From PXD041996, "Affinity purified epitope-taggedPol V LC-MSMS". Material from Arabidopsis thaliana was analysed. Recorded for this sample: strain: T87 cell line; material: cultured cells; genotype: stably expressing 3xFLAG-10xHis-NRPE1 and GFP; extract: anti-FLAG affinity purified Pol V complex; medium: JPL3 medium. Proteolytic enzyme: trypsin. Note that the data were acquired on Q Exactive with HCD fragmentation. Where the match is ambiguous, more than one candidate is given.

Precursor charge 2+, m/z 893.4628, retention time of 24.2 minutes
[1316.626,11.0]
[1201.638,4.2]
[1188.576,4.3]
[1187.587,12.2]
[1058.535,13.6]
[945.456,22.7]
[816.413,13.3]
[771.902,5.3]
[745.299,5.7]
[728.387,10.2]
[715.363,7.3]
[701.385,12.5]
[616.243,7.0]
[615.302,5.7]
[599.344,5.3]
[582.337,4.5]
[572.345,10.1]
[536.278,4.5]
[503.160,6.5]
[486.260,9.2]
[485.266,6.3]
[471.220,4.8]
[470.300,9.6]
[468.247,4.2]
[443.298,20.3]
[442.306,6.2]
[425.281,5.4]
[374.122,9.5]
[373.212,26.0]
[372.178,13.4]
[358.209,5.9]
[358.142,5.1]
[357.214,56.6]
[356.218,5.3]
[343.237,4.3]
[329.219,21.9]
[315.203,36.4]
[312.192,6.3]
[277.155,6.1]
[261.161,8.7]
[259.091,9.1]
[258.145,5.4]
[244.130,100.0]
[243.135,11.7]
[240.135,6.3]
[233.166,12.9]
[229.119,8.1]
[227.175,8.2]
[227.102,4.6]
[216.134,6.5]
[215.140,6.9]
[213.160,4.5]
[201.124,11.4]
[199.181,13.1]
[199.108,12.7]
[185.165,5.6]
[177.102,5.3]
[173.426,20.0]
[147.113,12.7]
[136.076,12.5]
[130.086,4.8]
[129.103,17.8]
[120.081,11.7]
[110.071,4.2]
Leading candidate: SGVIIEEIEDEEKPAK - 99%
Molecular formula: C77H128N18O30 | Bond coverage: 12 of 15 | Measured neutral mass: 1784.911 Da | Order not shown by the fragments: S1-V3, P14-A15
Marked peaks: 244.13 is b3, 357.21 is b4, 315.20 is y3, 945.46 is y8, 329.22 is a4, 443.30 is y4, 129.10 is y1-H2O, 1058.54 is y9, 372.18 is int(IEE), 816.41 is y7, 199.18 is int(II-CO), 147.11 is y1, 701.39 is y6, 1187.59 is y10, 243.14 is int(IE), 201.12 is y2-NH3, 1316.63 is y11, 728.39 is b7, 572.35 is y5, 470.30 is b5, 374.12 is int(EDE), 259.09 is int(EE), 227.18 is int(II), 715.36 is y12²⁺, 215.14 is int(IE-CO), 503.16 is int(EDEE), 216.13 is a3, 240.14 is int(EK-H2O), 485.27 is int(IIEE), 442.31 is a5, 185.17 is int(VI-CO), 258.15 is int(EK), 599.34 is b6, 356.22 is int(IIE), 771.90 is y13²⁺, 130.09 is y1-NH3, 213.16 is int(VI)